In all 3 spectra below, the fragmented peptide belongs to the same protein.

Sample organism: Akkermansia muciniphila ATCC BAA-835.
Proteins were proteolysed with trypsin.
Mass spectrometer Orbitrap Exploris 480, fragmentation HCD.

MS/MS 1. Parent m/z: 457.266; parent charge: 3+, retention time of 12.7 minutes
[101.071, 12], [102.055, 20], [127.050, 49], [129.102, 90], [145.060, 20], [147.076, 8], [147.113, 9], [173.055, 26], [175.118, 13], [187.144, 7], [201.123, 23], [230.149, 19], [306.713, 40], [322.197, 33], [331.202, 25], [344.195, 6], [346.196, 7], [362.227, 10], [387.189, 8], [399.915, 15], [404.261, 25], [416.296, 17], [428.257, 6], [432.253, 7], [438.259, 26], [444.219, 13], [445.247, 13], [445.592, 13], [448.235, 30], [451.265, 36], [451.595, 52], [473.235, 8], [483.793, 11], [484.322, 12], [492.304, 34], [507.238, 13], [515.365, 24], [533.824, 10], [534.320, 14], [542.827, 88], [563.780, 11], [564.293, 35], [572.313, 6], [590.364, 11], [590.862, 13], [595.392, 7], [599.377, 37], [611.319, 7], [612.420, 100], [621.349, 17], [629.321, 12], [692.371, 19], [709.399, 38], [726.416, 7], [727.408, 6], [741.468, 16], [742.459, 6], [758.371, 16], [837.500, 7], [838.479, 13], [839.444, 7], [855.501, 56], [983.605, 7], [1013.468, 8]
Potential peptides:
* GDLTKNEPVRLK - firm, 99%
Annotation:
y_5: 612.42
y_1-H2O: 129.10
y_9^2+: 542.83
y_7: 855.50
precursor-NH3^3+: 451.60
y_5^2+: 306.71
y_10^2+: 599.38
precursor-H2O^3+: 451.27
y_8^2+: 492.30
b_2: 173.06
y_11^3+: 438.26
y_4: 515.37
a_2: 145.06
immonium E: 102.06
internal TK: 230.15
y_3: 416.30
y_6: 741.47
b_7: 758.37
y_10^3+: 399.92
y_9-NH3^2+: 534.32
y_7-NH3: 838.48
y_10-NH3^2+: 590.86
b_6: 629.32
y_10-H2O^2+: 590.36
y_8-NH3^2+: 483.79
y_6-H2O^2+: 362.23
y_9-H2O^2+: 533.82
y_1: 147.11
b_4: 387.19
internal TKNE: 473.24
y_7-H2O: 837.50
y_5-NH3: 595.39
b_6-H2O: 611.32
y_8: 983.61
internal TKN: 344.20
y_7^2+: 428.26

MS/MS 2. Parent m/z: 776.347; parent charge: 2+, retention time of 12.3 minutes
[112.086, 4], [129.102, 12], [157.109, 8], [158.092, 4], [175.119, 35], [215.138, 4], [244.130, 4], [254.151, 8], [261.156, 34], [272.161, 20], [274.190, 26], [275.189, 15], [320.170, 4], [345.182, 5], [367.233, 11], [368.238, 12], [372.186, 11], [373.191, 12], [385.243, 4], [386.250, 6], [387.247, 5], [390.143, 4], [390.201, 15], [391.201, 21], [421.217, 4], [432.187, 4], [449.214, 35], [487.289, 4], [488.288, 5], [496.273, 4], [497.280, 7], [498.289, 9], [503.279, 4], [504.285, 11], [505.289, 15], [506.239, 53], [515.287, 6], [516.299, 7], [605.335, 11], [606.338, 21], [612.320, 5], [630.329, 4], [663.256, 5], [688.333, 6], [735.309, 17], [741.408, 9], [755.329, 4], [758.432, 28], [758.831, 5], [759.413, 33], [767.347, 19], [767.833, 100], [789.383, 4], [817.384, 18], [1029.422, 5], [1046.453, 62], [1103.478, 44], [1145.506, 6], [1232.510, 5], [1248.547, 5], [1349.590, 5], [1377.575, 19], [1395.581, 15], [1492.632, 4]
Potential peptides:
* RYEPAAEGGDVCER - firm, 99%
Annotation:
precursor-NH3^2+: 767.83
b_10: 1046.45
y_4: 506.24
y_11: 1103.48
y_1: 175.12
b_3: 449.21
b_13: 1377.58
precursor-H2O^2+: 767.35
b_7: 817.38
y_7: 735.31
y_13: 1395.58
y_1-H2O: 157.11
b_6: 688.33
y_12: 1232.51
b_10-NH3: 1029.42
b_2: 320.17
b_3-NH3: 432.19
a_3: 421.22
y_1-NH3: 158.09
y_3-NH3: 390.14
immonium R-NH3: 112.09

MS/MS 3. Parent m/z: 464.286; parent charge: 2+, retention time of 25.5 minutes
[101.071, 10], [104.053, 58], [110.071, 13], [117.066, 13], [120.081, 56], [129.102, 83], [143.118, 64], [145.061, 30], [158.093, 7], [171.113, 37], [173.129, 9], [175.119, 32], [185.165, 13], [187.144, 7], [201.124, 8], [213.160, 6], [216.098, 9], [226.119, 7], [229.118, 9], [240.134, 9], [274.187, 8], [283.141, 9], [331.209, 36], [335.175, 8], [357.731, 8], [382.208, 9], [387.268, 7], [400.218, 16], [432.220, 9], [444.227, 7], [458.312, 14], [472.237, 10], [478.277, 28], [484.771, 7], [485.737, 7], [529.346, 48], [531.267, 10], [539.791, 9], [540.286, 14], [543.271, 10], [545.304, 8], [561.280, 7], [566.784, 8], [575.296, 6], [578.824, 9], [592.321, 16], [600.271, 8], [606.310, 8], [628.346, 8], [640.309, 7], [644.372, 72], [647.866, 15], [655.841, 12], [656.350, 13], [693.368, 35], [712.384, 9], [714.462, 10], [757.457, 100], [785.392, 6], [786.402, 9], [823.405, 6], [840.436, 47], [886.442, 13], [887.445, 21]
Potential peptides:
* AVLDAALVR - firm, 99%
Annotation:
y_7: 757.46
y_6: 644.37
a_2: 143.12
y_5: 529.35
b_2: 171.11
y_1: 175.12
y_4: 458.31
y_2: 274.19
y_1-NH3: 158.09
y_3: 387.27
Apparently also in the isolation window: SGASSLTELAHMGK/3 at m/z 463.57, with b_2 145.06, b_3 216.10, y_3 335.18, y_4 472.24, y_5 543.27, y_6 656.35, y_7 785.39, y_8 886.44

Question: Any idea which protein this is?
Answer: Isoleucine--tRNA ligase (ileS, B2UM84).

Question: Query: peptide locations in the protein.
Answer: GDLTKNEPVRLK (23-34), AVLDAALVR (479-487), RYEPAAEGGDVCER (890-903).

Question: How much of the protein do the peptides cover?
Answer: Coverage 4% (35/909 residues).